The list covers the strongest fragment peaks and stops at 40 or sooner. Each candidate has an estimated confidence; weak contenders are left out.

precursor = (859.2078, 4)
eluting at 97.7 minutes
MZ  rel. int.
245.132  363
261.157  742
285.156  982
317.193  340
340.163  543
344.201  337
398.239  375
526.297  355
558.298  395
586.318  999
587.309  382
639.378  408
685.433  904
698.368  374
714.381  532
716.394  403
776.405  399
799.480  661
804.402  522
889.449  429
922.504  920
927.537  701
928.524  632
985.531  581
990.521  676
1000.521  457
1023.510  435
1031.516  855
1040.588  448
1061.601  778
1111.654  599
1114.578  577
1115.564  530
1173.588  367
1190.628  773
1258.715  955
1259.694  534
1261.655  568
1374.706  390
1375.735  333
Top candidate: GNILQIQGSQLSTSYPGGQFVFAIQNPTLINK
ID confidence: very likely, 90%
Formula: C155H245N41O47; Mass error: -0.6 ppm; Matched intensity: 36%; Bond coverage: 11 of 31; From protein: Transcription factor Sp2 (Sp2, Q9D2H6); Measured neutral mass: 3432.802 Da
Assignments:
- 261.157: y2
- 685.433: y6
- 799.480: y7
- 927.537: y8
- 1111.654: y10
- 1258.715: y11
- 922.504: y17^2
- 285.156: b3
- 398.239: b4
- 526.297: b5
- 639.378: b6
- 340.163: internal QNP

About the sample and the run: Material from Mus musculus was analysed. The sample: material: nuclear extract; extract: GFP-trap immunoprecipitate. Cleaved with trypsin. MS/MS on Q Exactive HF-X, fragmentation by HCD.